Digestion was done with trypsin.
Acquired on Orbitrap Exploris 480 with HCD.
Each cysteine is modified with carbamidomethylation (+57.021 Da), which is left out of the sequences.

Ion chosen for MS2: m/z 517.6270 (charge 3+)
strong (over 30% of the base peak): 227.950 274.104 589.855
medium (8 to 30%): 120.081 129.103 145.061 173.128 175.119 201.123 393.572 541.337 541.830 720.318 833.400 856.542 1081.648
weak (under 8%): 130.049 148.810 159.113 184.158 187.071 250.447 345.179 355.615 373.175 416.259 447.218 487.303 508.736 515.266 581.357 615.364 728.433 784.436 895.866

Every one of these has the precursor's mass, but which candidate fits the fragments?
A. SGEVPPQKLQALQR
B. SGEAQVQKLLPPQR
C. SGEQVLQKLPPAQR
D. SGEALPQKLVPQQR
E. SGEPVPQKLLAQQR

A, SGEVPPQKLQALQR.

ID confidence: very strong, 99%
Peak annotations: {"b2": 145.061, "y1": 175.119, "internal GE": 187.071, "b3": 274.104, "a4": 345.179, "b4": 373.175, "y3": 416.259, "y4": 487.303, "y9²⁺": 541.337, "y10²⁺": 589.855, "y5": 615.364, "y6": 728.433, "y7": 856.542, "y9": 1081.648}